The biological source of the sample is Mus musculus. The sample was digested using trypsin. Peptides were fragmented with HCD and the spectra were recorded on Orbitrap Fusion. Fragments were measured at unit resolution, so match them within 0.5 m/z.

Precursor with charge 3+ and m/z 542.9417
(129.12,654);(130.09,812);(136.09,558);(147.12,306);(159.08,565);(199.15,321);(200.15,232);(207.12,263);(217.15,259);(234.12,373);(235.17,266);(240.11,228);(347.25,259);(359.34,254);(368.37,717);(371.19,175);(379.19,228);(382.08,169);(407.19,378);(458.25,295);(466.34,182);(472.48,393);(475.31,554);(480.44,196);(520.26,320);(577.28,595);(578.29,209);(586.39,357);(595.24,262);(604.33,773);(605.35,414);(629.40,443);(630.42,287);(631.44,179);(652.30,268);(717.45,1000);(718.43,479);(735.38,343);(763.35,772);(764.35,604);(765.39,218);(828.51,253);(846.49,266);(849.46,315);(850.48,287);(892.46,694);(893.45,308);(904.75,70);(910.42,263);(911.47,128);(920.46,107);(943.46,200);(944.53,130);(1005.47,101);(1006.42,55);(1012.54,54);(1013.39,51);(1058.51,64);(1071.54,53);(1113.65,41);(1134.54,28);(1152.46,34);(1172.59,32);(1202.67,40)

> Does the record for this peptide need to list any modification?
Negative.

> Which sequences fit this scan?
ESAHLGWELEQLSK
Conf.: confident, 99%
Could also be: none found

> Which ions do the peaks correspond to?
129.12: y1-H2O
147.12: y1
159.08: imm W
217.15: b2 or y2-NH3
234.12: y2
347.25: y3
359.34: y6(2+)
407.19: b4-H2O
458.25: y4-NH3
475.31: y4
520.26: b5-H2O
595.24: b6
604.33: y5
717.45: y6
718.43: y6 isotope
846.49: y7
910.42: b8
911.47: b8 isotope
1005.47: b9-H2O
1006.42: b9-H2O isotope
1071.54: y9-H2O
1134.54: b10-H2O
1152.46: b10
1202.67: y10

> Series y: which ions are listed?
y1, y2, y3, y4, y5, y6, y7 and y10.

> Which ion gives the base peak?
mz=717.45; ion=y6; description=the last 6 residues (LEQLSK), charge 1+